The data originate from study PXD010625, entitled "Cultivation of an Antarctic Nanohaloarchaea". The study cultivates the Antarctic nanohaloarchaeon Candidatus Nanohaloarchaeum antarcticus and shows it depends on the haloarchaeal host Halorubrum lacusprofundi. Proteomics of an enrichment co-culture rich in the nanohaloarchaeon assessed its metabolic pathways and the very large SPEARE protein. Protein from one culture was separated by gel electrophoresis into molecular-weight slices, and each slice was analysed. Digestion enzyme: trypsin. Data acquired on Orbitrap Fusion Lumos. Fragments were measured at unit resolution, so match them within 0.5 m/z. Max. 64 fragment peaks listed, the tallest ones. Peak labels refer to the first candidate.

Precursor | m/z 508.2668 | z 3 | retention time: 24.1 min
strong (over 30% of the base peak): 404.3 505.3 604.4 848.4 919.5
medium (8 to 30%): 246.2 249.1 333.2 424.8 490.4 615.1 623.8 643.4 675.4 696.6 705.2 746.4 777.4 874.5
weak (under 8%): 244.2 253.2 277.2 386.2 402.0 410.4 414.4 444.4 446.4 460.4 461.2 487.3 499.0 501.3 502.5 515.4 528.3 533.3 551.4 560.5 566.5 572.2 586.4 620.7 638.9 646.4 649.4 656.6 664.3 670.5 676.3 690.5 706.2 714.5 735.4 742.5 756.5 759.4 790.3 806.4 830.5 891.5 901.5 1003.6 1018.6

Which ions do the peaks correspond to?
y3 = 333.2, y4 = 404.3, y5 = 505.3, y6 = 604.4, y7 = 675.4, y8 = 746.4, y10 = 874.5, y11 = 1003.6, y12++ = 566.5, y13++ = 623.8, y14++ = 705.2, b2 = 277.2, b5 = 649.4, b7 = 777.4, b8 = 848.4, b8++ = 424.8, b9 = 919.5, b9++ = 460.4, b10 = 1018.6, b11++ = 560.5, b13++ = 646.4, y4-H2O = 386.2, y5-H2O = 487.3, y6-H2O = 586.4, y14-H2O++ = 696.6, b7-H2O = 759.4, a2 = 249.1, y7 M+1 = 676.3

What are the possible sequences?
LYDKEGAAAVTATGR
Estimated probability: 99%

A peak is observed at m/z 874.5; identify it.
The identity of the m/z 874.5 peak is y10: the last 10 residues (GAAAVTATGR), charge 1+.

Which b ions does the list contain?
b2, b5, b7, b8, b9, b10, b11 and b13.